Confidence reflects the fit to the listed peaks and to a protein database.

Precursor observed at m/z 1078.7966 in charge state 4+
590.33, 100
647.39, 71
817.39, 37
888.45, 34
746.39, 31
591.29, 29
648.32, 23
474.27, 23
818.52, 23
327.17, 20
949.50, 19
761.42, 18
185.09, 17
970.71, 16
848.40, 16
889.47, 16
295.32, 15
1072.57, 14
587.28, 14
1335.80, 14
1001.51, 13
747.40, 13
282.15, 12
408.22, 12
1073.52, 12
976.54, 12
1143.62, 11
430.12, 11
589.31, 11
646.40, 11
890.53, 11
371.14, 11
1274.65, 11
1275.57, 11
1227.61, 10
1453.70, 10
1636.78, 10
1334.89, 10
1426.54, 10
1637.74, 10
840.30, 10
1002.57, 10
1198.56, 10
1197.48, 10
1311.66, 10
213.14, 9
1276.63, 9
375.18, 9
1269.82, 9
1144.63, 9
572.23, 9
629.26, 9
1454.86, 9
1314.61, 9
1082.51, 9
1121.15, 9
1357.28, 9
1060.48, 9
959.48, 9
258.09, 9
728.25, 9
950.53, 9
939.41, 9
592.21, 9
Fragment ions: -
Top hit: unknown

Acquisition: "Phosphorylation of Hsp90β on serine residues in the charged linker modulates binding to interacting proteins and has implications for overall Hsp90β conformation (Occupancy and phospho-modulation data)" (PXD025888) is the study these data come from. Biological source: Homo sapiens. Data acquired on Orbitrap Fusion. Fragments were measured at unit resolution, so match them within 0.5 m/z.